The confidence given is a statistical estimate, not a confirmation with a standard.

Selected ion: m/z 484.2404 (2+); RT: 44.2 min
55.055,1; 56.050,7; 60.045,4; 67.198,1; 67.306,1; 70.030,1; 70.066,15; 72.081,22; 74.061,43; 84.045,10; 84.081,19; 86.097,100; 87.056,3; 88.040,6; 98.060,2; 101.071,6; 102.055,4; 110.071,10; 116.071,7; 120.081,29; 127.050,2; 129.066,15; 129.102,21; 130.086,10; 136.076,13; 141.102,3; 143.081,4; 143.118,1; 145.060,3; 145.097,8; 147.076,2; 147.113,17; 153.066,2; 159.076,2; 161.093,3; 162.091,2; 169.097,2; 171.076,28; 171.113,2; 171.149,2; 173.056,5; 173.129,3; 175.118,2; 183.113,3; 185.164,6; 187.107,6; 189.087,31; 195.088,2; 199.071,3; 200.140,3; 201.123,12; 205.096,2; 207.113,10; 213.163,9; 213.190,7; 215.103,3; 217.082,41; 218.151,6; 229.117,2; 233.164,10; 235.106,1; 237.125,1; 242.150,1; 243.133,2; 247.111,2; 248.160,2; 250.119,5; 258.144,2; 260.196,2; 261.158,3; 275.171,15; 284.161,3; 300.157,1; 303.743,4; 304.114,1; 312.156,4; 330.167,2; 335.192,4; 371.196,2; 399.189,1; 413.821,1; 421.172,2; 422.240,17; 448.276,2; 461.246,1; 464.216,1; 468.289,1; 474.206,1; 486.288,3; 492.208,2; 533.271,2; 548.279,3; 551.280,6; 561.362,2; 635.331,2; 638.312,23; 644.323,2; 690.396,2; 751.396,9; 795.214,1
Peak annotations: 60.045 is immonium S; 74.061 is a1; 84.045 is immonium E-H2O; 84.081 is immonium K-NH3; 86.097 is immonium L/I; 88.040 is immonium D; 101.071 is int(GA-CO); 102.055 is immonium E; 120.081 is immonium F; 129.066 is int(GA); 129.102 is y1-H2O; 130.086 is y1-NH3; 147.113 is y1; 189.087 is a2; 199.071 is b2-H2O; 200.140 is y2-H2O; 201.123 is y2-NH3; 205.096 is int(FG); 217.082 is b2; 218.151 is y2; 229.117 is int(DL); 258.144 is y3-NH3; 275.171 is y3; 312.156 is b3-H2O; 330.167 is b3; 399.189 is b4-H2O; 421.172 is int(SEFG); 422.240 is y4; 533.271 is y5-H2O; 551.280 is y5; 638.312 is y6; 751.396 is y7
Best hit: TDLSEFGAK
Certainty: very strong, 99%
Chemical formula: C42H66N10O16
Explained intensity: 63%
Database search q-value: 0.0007

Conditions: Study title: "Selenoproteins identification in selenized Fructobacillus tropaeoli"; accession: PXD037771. The sample under study is from Fructobacillus tropaeoli. Sample conditions: strain: CRL 2034; material: cell-free extract; medium: MRSf; time: 24 h growth; extract: size-exclusion chromatography selenium peak fraction, trypsin digest. Proteins were digested with trypsin. Instrument: Q Exactive HF; fragmentation: HCD.